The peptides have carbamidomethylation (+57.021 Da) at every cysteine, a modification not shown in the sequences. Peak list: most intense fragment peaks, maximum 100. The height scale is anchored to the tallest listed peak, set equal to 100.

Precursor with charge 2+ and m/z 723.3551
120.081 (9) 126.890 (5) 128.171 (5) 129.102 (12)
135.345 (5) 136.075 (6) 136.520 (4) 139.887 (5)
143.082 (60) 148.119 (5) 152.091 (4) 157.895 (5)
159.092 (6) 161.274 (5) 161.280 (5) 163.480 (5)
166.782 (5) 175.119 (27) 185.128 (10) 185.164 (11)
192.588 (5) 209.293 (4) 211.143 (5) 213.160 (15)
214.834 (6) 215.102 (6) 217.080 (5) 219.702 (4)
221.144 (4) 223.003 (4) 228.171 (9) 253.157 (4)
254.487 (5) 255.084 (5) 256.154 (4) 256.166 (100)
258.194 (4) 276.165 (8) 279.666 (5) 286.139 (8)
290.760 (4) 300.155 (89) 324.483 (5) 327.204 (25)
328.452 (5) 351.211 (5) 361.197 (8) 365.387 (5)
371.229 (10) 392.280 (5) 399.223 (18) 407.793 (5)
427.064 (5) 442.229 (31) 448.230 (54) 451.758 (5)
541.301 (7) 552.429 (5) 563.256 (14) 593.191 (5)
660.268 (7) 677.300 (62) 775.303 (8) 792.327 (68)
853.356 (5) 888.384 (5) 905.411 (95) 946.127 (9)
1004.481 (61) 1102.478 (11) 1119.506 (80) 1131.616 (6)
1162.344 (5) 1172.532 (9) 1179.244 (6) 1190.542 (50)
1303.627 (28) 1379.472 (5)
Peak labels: b2 (256.166), y7 (905.411), internal-LAD (300.155), y9 (1119.506), y6 (792.327), y5 (677.300), y8 (1004.481), b1 (143.082), y3 (448.230), y10 (1190.542), b4 (442.229), y11 (1303.627), y1 (175.119), b3 (327.204), internal-LADV (399.223), internal-VI (213.160), y4 (563.256), y9-NH3 (1102.478), internal-VI-CO (185.164), internal-LA (185.128), y10-H2O (1172.532), a2 (228.171), y2 (361.197), y6-NH3 (775.303), internal-ADV (286.139), b5 (541.301), y5-NH3 (660.268), internal-DV (215.102), Imm-W (159.092), y7-NH3 (888.384)
Leading candidate: [+43.0058]-VLADVIDNDSWR - 99%
Chemical formula: C62H96N18O22; Matched intensity: 79%; Neutral mass: 1444.696 Da; Residues the ladder does not order: none

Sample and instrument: The sample material stems from Homo sapiens. MS/MS fragmentation: HCD.